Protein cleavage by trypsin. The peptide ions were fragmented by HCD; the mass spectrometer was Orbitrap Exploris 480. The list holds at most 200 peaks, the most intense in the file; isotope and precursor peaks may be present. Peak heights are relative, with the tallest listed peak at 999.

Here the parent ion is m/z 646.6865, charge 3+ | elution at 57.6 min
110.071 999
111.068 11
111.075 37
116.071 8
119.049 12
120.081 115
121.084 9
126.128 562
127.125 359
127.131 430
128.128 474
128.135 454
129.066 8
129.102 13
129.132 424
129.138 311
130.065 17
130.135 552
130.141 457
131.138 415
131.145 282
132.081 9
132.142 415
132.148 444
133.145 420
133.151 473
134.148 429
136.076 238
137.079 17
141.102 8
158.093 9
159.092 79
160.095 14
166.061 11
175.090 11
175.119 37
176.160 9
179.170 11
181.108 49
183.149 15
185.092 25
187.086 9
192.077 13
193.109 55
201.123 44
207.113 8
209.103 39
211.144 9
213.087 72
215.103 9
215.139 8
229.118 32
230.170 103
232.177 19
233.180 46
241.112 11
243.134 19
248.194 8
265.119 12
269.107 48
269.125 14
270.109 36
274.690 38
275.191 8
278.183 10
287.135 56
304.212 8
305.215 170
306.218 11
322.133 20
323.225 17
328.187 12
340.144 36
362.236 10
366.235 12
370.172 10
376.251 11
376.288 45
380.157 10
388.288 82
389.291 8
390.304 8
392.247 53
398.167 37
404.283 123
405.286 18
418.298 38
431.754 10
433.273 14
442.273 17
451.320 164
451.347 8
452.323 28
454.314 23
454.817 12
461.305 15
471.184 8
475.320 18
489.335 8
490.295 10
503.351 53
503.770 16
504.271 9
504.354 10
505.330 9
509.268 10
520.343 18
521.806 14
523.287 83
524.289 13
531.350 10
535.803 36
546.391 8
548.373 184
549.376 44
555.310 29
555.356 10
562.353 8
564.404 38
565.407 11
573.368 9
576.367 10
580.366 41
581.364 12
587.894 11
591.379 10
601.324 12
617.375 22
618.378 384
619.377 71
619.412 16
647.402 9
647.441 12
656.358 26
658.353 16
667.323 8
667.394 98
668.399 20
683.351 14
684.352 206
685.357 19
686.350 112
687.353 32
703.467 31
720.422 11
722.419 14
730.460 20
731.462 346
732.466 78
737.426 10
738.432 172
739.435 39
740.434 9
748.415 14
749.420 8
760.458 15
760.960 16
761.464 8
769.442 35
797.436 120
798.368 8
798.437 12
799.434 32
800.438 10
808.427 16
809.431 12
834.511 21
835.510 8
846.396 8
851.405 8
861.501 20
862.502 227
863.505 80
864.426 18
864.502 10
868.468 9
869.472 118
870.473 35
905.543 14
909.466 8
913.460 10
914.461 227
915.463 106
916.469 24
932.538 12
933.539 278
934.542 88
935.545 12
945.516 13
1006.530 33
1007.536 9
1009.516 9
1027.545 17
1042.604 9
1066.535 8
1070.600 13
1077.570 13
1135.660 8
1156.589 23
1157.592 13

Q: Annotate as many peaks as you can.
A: 126.128 reporter ion, 127.125 reporter ion, 127.131 reporter ion, 128.128 reporter ion, 128.135 reporter ion, 129.132 reporter ion, 129.138 reporter ion, 130.135 reporter ion, 130.141 reporter ion, 131.138 reporter ion, 131.145 reporter ion, 132.142 reporter ion, 132.148 reporter ion, 133.145 reporter ion, 133.151 reporter ion, 134.148 reporter ion, 136.076 imm. Y, 137.079 imm. Y isotope, 274.690 y2++, 275.191 y2++ isotope, 305.215 intact tag, 306.218 intact tag isotope, 392.247 b1, 451.320 y1, 452.323 y1 isotope, 523.287 b2, 524.289 b2 isotope, 531.350 y2-NH3, 548.373 y2, 549.376 y2 isotope, 619.412 y3, 658.353 a3, 686.350 b3, 687.353 b3 isotope, 799.434 b4, 800.438 b4 isotope, 914.461 b5, 915.463 b5 isotope, 916.469 b5 2nd isotope, 1027.545 b6, 1156.589 b7, 1157.592 b7 isotope

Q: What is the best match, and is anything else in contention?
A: [+304.2071]-SMYLDIEYAPK[+304.2071] - 99%

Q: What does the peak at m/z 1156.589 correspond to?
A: m/z 1156.589, ion b7, the first 7 residues (SMYLDIE), charge 1+.

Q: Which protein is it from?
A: Neural cell adhesion molecule 2 (NCAM2, O15394), residues 392 to 402.